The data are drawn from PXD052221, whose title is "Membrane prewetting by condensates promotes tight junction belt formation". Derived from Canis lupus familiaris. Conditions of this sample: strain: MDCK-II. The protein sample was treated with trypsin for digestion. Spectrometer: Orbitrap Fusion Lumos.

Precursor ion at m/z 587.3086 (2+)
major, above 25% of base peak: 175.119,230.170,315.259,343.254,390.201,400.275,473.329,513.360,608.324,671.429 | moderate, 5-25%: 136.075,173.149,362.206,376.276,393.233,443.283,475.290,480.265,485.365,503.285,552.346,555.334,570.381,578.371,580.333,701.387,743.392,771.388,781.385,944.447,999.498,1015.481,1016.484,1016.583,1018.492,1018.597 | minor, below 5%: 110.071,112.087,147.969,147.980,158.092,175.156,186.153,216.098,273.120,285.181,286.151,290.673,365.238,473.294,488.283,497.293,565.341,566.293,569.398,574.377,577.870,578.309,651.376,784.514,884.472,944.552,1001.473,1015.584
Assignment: [TMT6plex]-YSQYLDR
Probability correct: 0.99
Modified residues: a TMT 6/10/11-plex tag on the N-terminus | Elemental formula: C50[13C]4H81N12[15N]O16 | Theoretical neutral mass: 1172.6029 Da | Intensity explained: 32% | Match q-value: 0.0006 | Precursor neutral mass: 1172.603 Da | Order not fixed by the main ion series: none
Labelled peaks: 112.087 -> imm R-NH3, 136.075 -> imm Y, 158.092 -> y1-NH3, 175.119 -> y1, 230.170 -> whole tag, 273.120 -> y2-NH3, 365.238 -> a1, 393.233 -> b1, 480.265 -> b2, 566.293 -> y4, 578.309 -> p-H2O^2+, 580.333 -> a3, 608.324 -> b3, 743.392 -> a4, 771.388 -> b4, 781.385 -> y6, 884.472 -> b5, 999.498 -> b6